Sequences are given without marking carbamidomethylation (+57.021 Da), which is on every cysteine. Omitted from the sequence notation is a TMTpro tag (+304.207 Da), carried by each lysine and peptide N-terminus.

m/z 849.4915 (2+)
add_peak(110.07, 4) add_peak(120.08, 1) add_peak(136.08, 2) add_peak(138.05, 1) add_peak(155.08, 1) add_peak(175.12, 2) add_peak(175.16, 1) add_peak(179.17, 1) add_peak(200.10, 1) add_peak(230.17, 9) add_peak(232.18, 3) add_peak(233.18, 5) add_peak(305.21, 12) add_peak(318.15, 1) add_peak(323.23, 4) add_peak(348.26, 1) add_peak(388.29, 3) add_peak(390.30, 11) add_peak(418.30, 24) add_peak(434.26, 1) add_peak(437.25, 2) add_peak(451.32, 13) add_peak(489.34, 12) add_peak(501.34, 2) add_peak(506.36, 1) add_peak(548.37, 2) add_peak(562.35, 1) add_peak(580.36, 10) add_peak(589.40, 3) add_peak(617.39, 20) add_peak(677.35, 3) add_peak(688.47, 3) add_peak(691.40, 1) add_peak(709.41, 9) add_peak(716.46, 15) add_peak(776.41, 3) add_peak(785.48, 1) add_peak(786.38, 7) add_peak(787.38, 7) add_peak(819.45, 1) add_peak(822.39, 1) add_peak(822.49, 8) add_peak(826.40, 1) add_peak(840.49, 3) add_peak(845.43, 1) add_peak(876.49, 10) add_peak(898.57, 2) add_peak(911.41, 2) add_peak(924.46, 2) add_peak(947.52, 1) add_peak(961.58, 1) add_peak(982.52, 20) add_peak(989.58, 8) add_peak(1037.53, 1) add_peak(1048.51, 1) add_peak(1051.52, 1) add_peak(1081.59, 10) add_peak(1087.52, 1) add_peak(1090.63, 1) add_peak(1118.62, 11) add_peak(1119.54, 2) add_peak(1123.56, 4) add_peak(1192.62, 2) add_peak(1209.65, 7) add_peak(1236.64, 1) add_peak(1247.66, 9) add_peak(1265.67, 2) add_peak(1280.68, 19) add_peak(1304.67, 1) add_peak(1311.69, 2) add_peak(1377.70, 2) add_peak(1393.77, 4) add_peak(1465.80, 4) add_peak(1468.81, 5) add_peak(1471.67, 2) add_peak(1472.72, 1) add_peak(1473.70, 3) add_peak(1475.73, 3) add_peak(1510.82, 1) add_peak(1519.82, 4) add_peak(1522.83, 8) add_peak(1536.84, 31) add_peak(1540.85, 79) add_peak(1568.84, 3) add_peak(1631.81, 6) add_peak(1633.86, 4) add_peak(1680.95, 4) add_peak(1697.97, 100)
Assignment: IAQVCLEEK
Match confidence: 0.99
Modifications: only the fixed ones
Chemical formula: C62[13C]14H130N14[15N]4O22S
Error: +0.3 ppm
Intensity explained: 57%
Cleavages seen: 8 of 8
Measured neutral mass: 1696.968 Da
Identified fragments: 451.32 is y1 | 580.36 is y2 | 709.41 is y3 | 822.49 is y4 | 982.52 is y5 | 1081.59 is y6 | 1209.65 is y7 | 1280.68 is y8 | 418.30 is b1 | 489.34 is b2 | 617.39 is b3 | 716.46 is b4 | 876.49 is b5 | 989.58 is b6 | 1118.62 is b7 | 1247.66 is b8 | 562.35 is y2-H2O | 691.40 is y3-H2O | 1192.62 is y7-NH3 | 390.30 is a1 | 589.40 is a3 | 688.47 is a4 | 961.58 is a6 | 1090.63 is a7 | 840.49 is precursor-H2O++ | 1697.97 is precursor | 305.21 is tag ion

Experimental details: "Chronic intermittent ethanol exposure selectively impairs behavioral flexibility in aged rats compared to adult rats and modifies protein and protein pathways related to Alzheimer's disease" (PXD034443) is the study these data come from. Organism: Rattus norvegicus. Experimental condition: material: hippocampus; time: aged (70 weeks old at start); tmt mix: ethanol gavage and water gavage rats; fraction: 4. The protein sample was treated with trypsin for digestion. The data come from Q Exactive HF.